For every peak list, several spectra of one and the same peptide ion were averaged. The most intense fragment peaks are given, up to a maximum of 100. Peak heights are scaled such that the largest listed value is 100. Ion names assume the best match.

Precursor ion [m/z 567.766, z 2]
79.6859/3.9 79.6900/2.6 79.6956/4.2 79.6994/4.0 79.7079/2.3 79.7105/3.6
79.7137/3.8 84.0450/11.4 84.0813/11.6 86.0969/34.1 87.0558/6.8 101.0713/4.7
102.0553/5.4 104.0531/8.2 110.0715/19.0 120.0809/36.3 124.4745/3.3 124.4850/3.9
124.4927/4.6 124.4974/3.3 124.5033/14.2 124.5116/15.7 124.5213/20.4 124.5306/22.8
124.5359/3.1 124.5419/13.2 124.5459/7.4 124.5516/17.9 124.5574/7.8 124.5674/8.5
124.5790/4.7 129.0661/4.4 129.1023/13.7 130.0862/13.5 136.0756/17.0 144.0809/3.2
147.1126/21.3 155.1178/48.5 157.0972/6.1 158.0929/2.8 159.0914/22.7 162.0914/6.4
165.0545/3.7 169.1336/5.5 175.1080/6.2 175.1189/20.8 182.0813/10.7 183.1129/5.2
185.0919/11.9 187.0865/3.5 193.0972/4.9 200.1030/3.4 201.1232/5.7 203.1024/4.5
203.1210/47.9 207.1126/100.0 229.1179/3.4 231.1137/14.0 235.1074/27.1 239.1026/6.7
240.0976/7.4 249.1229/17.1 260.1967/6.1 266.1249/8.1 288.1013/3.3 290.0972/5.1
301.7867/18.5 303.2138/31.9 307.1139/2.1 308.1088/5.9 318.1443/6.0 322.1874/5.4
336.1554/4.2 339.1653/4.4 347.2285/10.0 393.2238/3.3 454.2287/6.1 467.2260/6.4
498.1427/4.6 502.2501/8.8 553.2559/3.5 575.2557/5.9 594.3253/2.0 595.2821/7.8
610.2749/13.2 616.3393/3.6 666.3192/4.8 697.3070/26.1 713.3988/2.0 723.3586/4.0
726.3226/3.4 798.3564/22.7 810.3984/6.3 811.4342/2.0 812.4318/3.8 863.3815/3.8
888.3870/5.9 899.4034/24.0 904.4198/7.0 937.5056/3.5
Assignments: immonium Q-NH3 at 84.05, immonium L/I at 86.10, immonium Q at 101.07, immonium M at 104.05, immonium H at 110.07, immonium Y at 136.08, y1 at 182.08, a2 at 203.12, b2 at 231.11, y2 at 239.10, a3 at 318.14, y6-NH3^2 at 336.16, y5 at 575.26, y8 at 904.42
Likeliest peptide: VMDTLHQAGY 99%
PTMs: none; Protein: Biopolymer transport protein ExbD (exbD, P0ABV2); Residues: 118-127; Species: Escherichia coli

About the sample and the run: The sample derives from Escherichia coli. Fragmentation mode: HCD.